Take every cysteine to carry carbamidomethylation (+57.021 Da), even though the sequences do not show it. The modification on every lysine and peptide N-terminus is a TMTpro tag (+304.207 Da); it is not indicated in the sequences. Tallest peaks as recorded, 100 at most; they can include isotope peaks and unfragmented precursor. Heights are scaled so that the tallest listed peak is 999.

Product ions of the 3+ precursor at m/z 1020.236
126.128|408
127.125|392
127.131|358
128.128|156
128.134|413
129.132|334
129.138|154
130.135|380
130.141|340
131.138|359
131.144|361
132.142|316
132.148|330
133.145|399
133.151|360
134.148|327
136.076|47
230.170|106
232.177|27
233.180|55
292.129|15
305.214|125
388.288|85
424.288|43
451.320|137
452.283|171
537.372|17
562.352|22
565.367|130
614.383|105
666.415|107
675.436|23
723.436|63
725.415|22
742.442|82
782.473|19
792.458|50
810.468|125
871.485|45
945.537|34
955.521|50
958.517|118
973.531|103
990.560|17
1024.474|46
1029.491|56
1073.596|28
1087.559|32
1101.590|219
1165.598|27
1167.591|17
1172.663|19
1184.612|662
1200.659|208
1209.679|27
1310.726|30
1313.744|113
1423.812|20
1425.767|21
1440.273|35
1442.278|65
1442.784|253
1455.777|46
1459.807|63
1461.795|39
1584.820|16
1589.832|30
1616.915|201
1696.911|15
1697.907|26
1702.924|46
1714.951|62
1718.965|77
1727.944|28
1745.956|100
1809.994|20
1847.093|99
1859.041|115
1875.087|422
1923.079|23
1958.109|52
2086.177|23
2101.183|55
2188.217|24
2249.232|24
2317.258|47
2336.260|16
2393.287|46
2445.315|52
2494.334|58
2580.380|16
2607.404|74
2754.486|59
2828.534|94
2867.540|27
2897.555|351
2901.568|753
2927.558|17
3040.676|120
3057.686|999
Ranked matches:
1. FLTGSYQVLEKPESEQYK (99%)
Mods: only the fixed ones
Formula: C122[13C]21H223N25[15N]6O41
Calculated monoisotopic mass: 3057.6844 Da
Share of listed intensity explained: 74%
Backbone bonds with an ion: 17 of 17
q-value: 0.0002
Neutral mass: 3057.686 Da
Order not fixed by the main ion series: none
Assigned peaks: tag reporter at 126.128 | tag reporter at 127.125 | tag reporter at 127.131 | tag reporter at 128.128 | tag reporter at 128.134 | tag reporter at 129.132 | tag reporter at 129.138 | tag reporter at 130.135 | tag reporter at 130.141 | tag reporter at 131.138 | tag reporter at 131.144 | tag reporter at 132.142 | tag reporter at 132.148 | tag reporter at 133.145 | tag reporter at 133.151 | tag reporter at 134.148 | imm(Y) at 136.076 | internal YQ at 292.129 | whole tag at 305.214 | a1 at 424.288 | y1 at 451.320 | b1 at 452.283 | a2 at 537.372 | internal EK at 562.352 | b2 at 565.367 | y2 at 614.383 | b3 at 666.415 | internal LEK at 675.436 | b4 at 723.436 | y3-NH3 at 725.415 | y3 at 742.442 | a5 at 782.473 | b5-H2O at 792.458 | b5 at 810.468 | y4 at 871.485 | a6 at 945.537 | b6-H2O at 955.521 | y5 at 958.517 | b6 at 973.531 | a7 at 1073.596 | y6 at 1087.559 | b7 at 1101.590 | y7-NH3 at 1167.591 | a8 at 1172.663 | y7 at 1184.612 | b8 at 1200.659 | b9 at 1313.744 | b10-NH3 at 1425.767 | b10 at 1442.784 | y8 at 1616.915 | y9-H2O at 1727.944 | y9 at 1745.956 | a11 at 1847.093 | y10 at 1859.041 | b11 at 1875.087 | y11 at 1958.109 | y12 at 2086.177 | b13 at 2101.183 | b14 at 2188.217 | y13 at 2249.232 | b15 at 2317.258 | y14 at 2336.260 | y15 at 2393.287 | b16 at 2445.315 | y16 at 2494.334 | y17 at 2607.404

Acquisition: Organism(s): Rattus norvegicus. The sample: material: hippocampus; time: young adult (8 weeks old at start); tmt mix: ethanol gavage and water gavage rats; fraction: 12. For digestion, trypsin was used. Instrument = Q Exactive HF.